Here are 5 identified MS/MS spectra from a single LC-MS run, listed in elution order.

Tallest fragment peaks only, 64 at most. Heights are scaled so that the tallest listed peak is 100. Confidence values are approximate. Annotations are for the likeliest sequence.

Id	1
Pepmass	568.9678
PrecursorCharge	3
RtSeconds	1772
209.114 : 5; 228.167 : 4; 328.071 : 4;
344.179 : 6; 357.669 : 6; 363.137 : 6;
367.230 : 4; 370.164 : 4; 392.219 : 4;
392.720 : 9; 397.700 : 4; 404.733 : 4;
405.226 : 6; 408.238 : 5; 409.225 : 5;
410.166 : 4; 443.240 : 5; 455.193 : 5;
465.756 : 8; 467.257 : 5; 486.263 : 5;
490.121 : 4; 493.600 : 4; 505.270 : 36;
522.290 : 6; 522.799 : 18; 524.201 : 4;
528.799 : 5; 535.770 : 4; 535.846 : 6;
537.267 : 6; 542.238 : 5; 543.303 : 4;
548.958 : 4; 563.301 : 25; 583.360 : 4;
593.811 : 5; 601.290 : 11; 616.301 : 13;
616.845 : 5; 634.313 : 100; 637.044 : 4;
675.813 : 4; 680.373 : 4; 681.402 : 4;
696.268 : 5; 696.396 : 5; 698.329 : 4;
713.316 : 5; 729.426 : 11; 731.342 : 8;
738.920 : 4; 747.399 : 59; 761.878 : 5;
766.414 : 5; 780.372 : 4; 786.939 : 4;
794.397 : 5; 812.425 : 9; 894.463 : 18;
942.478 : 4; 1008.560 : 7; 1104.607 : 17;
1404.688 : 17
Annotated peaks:
mz,ion
505.270,y4
634.313,y5 +E
747.399,y6 +L
894.463,y7 +F
1104.607,y9 +PI
616.845,y10++ +K
601.290,b5
616.301,y5-H2O
328.071,b3-NH3
794.397,b7-NH3
397.700,b7-NH3++
344.179,internal-LET
486.263,internal-NDKK
ID: DNDKKPIFLETTQR (90%)
Precursor mass error: -1.6 ppm | Explained intensity: 48%

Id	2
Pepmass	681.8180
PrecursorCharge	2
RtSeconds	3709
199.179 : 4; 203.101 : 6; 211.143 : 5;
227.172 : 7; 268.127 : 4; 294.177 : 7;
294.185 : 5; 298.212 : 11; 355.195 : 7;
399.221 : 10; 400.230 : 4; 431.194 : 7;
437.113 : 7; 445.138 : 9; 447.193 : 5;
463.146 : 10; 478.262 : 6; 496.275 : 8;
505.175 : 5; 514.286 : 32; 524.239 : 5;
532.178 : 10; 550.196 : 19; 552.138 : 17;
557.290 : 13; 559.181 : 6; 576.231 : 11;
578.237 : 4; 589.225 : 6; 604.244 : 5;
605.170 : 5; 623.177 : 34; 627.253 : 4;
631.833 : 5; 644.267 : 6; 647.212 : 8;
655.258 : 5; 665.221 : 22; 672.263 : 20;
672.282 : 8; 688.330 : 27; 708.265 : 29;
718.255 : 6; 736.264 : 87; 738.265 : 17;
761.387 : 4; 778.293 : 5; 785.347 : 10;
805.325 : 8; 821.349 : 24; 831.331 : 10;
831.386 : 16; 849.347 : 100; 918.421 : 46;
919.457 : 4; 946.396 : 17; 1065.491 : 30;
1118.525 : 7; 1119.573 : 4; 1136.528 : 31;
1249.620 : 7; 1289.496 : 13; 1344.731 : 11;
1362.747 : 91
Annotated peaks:
mz,ion
203.101,y2 +SP
514.286,y5 +PIT
550.196,b4
665.221,b5 +D
736.264,b6 +A
849.347,b7 +I
946.396,b8 +P
399.221,y4-H2O
496.275,y5-H2O
532.178,b4-H2O
647.212,b5-H2O
672.263,b6-CH4SO
718.255,b6-H2O
785.347,b7-CH4SO
831.331,b7-H2O
708.265,a6
821.349,a7
437.113,internal-C(cam)EM(ox)
463.146,internal-EM(ox)DA
552.138,internal-C(cam)EM(ox)D
ID: IC(cam)EM(ox)DAIPITSP (99%)
Precursor mass error: +0.6 ppm | Explained intensity: 46%

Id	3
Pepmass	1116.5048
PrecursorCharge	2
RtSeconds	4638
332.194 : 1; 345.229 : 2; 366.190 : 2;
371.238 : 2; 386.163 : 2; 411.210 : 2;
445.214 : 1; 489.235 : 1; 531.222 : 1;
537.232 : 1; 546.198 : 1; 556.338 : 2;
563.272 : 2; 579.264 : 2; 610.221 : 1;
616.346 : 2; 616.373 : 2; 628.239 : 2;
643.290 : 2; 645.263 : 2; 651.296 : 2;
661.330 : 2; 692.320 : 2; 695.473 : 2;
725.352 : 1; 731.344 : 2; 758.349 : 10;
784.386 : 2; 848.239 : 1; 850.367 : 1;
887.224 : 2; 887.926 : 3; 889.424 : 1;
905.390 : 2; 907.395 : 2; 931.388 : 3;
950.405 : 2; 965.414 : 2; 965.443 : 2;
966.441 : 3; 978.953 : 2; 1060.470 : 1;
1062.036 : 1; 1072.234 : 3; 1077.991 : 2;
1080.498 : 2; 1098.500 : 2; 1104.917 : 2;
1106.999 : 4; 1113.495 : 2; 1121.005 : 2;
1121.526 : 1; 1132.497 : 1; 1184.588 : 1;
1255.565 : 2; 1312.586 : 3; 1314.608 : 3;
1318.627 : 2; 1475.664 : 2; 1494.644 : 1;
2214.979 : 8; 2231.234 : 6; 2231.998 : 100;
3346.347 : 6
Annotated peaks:
mz,ion
563.272,y5
692.320,y6 +E
965.443,y8 +C(cam)I
531.222,b5
645.263,b6 +N
758.349,b7 +I
628.239,b6-NH3
2231.998,prec
ID: VC(cam)AEANIYGAAFC(cam)IESEATR (90%)
Precursor mass error: -1.6 ppm | Explained intensity: 50%

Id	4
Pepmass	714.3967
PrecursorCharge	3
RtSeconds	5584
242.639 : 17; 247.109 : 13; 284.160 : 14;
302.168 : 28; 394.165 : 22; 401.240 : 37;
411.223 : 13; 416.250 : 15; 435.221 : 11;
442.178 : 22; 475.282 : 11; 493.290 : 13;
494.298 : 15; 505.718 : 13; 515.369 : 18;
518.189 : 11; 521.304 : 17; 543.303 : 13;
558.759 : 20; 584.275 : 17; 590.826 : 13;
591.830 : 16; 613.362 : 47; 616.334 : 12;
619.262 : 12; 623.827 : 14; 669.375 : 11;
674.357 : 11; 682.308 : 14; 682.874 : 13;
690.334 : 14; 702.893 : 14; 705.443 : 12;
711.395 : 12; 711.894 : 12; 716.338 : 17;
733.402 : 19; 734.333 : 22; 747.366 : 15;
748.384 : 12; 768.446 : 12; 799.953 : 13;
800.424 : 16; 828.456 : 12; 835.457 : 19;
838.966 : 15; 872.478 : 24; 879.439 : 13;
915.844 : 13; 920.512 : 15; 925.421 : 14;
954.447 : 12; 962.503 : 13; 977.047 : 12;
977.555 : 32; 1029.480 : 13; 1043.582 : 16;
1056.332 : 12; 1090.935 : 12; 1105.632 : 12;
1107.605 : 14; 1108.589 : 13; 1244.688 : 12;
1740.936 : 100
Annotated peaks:
mz,ion
613.362,y5
1107.605,y9
799.953,y14++
835.457,y15++ +A
1740.936,y16 +A
920.512,y17++ +V
977.047,y18++ +L
302.168,b3 +STL
401.240,b4 +V
1105.632,b12
1043.582,y9-CH4SO
284.160,b3-H2O
ID: STLVAALGALHALYM(ox)PLEVR (90%)
Precursor mass error: -1.5 ppm | Explained intensity: 30%

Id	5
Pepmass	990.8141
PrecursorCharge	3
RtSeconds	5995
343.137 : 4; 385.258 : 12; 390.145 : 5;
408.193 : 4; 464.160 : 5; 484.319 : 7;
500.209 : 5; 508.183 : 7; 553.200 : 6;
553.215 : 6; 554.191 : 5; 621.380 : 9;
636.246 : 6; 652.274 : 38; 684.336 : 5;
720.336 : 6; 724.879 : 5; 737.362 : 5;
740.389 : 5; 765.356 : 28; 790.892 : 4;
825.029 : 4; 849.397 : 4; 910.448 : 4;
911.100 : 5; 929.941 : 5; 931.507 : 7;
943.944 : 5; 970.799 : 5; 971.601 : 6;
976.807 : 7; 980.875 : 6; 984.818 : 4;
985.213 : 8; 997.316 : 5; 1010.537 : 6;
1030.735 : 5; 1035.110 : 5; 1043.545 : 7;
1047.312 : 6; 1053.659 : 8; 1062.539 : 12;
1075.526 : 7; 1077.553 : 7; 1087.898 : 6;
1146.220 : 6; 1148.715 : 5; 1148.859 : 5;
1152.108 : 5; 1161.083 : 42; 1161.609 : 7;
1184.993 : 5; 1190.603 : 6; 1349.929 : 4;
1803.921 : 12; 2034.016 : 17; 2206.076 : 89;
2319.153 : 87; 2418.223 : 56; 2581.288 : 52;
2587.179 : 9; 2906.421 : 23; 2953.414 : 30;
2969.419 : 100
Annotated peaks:
mz,ion
385.258,y3 +PLR
484.319,y4 +V
621.380,y5 +H
931.507,y7 +YF
1190.603,y9 +MQ
1803.921,y15
2034.016,y17 +MV
2206.076,y19 +GD
2319.153,y20 +L
2418.223,y21 +V
2581.288,y22 +Y
390.145,b4
553.200,b5 +Y
652.274,b6 +V
765.356,b7 +L
737.362,a7
984.818,prec-H2O+++
ID: AGNM(ox)YVLGDMVNIEASVMQYFHVPLR (90%)
Precursor mass error: -1.1 ppm | Explained intensity: 50%

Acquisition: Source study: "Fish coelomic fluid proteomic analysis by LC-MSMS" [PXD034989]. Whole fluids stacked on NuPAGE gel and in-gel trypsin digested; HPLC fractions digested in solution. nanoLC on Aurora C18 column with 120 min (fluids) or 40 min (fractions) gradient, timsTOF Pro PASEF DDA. Enzymatic digestion was performed using trypsin. The data come from timsTOF Pro.